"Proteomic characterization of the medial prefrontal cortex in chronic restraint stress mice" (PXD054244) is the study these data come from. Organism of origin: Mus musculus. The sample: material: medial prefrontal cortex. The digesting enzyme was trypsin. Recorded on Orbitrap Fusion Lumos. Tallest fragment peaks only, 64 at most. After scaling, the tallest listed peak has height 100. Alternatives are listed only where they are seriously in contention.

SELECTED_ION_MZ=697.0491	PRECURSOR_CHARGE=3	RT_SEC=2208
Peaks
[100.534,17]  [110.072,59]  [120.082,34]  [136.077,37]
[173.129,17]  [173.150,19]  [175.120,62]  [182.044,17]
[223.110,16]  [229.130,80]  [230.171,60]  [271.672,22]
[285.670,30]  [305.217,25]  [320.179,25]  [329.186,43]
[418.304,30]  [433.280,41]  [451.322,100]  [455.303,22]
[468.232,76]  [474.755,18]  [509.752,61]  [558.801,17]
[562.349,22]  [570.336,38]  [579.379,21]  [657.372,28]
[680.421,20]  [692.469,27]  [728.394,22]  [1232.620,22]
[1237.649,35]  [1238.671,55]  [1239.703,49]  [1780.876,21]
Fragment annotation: 451.322 -> y1 +K(+304.21), 579.379 -> y2 +Q, 692.469 -> y3 +L, 433.280 -> b1 +(+304.21)-Q, 570.336 -> b2 +H, 285.670 -> b2++, 657.372 -> b3 +S, 329.186 -> b3++, 468.232 -> b5++ +YD, 562.349 -> y2-NH3, 320.179 -> b3-H2O++, 509.752 -> b6-H2O++, 110.072 -> immonium H, 120.082 -> immonium F, 136.077 -> immonium Y, 305.217 -> whole tag
Ranking:
1) (+304.21)-QHSYDTFVDLQK(+304.21) | very high, 99%
Monoisotopic mass: 2088.1137 Da
Precursor mass error: +5.6 ppm
Explained intensity: 52%
Bonds covered: 7 of 11
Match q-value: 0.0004
Organism: Mus musculus
Precursor neutral mass: 2088.125 Da